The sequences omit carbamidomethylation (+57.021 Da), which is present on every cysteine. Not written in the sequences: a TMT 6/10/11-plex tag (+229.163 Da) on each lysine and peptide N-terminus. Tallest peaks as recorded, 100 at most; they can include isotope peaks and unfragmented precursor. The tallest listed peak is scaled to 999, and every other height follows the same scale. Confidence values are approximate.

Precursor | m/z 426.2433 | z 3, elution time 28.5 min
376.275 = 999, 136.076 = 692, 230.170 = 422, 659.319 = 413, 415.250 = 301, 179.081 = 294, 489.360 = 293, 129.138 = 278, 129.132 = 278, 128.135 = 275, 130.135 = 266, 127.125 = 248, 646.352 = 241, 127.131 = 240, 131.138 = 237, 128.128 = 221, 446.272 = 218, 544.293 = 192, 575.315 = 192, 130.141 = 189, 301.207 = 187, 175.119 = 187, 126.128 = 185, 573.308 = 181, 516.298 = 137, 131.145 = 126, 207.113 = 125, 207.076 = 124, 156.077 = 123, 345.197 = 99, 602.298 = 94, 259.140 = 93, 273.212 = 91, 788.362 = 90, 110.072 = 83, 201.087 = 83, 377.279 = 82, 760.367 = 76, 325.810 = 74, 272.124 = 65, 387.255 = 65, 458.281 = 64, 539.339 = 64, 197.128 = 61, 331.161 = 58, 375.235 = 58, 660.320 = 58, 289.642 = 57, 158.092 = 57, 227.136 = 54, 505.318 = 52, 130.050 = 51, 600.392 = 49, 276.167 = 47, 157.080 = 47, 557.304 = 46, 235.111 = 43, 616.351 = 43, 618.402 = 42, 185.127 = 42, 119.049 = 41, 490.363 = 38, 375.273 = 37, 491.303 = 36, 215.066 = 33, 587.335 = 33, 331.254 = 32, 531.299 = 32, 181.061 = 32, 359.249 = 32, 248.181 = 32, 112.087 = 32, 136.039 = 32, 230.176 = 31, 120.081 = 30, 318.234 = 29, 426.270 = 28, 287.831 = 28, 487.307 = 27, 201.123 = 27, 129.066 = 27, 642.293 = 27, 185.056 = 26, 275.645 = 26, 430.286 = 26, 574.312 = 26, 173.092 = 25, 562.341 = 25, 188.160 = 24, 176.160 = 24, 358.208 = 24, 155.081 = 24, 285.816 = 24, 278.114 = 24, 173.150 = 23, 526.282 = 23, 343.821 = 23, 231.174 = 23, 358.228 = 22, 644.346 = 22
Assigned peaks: 126.128 tag reporter, 127.125 tag reporter, 127.131 tag reporter, 128.128 tag reporter, 128.135 tag reporter, 129.132 tag reporter, 129.138 tag reporter, 130.135 tag reporter, 130.141 tag reporter, 131.138 tag reporter, 131.145 tag reporter, 230.170 whole tag, 231.174 whole tag+i, 273.212 a_1, 301.207 b_1, 359.249 y_1-17, 376.275 y_1, 377.279 y_1+i, 387.255 a_2, 415.250 b_2, 489.360 y_2, 490.363 y_2+i, 516.298 a_3, 526.282 b_3-18, 544.293 b_3, 600.392 y_3-18, 618.402 y_3, 642.293 b_4-17, 659.319 b_4, 660.320 b_4+i, 760.367 a_5, 788.362 b_5
Putative peptide: ANEDELK, 0.70 / ANEDEIK, 0.25
Precursor neutral mass: 1275.708 Da

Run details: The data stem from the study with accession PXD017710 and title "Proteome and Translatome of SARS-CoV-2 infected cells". The sample under study is from Homo sapiens. Recorded for this sample: run type: fraction series; material: cells; fraction: 1. Enzyme: trypsin. Fragmentation by HCD; spectra measured on Q Exactive HF.